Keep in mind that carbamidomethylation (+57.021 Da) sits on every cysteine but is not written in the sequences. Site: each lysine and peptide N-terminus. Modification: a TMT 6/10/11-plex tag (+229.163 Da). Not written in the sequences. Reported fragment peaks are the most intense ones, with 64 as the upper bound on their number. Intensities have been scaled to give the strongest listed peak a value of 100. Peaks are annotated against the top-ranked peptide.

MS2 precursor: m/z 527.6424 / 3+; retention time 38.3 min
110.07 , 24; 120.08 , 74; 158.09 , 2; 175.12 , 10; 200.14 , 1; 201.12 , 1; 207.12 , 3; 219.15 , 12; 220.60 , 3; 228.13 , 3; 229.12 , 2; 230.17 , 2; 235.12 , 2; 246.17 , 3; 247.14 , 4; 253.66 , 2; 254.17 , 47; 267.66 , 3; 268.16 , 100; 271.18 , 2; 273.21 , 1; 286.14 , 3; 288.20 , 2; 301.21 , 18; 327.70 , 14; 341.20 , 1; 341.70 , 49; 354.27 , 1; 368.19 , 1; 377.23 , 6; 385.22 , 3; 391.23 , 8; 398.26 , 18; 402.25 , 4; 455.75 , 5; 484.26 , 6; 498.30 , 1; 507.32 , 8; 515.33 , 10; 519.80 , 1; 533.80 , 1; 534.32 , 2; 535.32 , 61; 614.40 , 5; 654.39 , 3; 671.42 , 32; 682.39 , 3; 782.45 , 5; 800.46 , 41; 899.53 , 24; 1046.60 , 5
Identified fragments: 175.12: y1, 288.20: y2, 402.25: y3, 515.33: y4, 614.40: y5, 671.42: y6, 800.46: y7, 899.53: y8, 1046.60: y9, 301.21: b1, 398.26: b2, 535.32: b3, 268.16: b3(2+), 682.39: b4, 341.70: b4(2+), 391.23: b5(2+), 455.75: b6(2+), 484.26: b7(2+), 533.80: b8(2+), 158.09: y1-NH3, 271.18: y2-NH3, 385.22: y3-NH3, 498.30: y4-NH3, 654.39: y6-NH3, 327.70: y6-NH3(2+), 782.45: y7-H2O, 273.21: a1, 507.32: a3, 200.14: int. IN-CO, 201.12: int. VE-CO, 207.12: int. PH-CO, 219.15: int. FV-CO, 228.13: int. IN, 229.12: int. VE, 235.12: int. PH, 247.14: int. FV, 286.14: int. VEG, 110.07: imm. H, 120.08: imm. F, 230.17: cleaved tag
Top candidate: APHFVEGVINLR
Probability correct: 99%
Modified residues: only the fixed ones
Molecular formula: C70[13C]4H118N19[15N]O18
Mass error: +1.0 ppm
Share of listed intensity explained: 89%
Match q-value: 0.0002
Source protein: Chemotaxis protein CheW (DQK91_06720, A0A6P1ZIQ1)
Neutral mass: 1579.905 Da
Residues whose order the peaks leave open: none

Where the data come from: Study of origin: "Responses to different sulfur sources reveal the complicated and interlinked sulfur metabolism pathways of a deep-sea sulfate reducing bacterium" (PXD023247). Taxon: Oceanidesulfovibrio marinus. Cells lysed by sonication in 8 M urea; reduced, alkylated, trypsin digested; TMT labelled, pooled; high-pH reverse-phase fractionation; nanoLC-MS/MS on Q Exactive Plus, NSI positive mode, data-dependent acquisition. Sample conditions: run type: fraction series; strain: CS1; material: cells. The proteins were cleaved with trypsin. The mass spectrometer used was Q Exactive Plus, with HCD as the fragmentation method.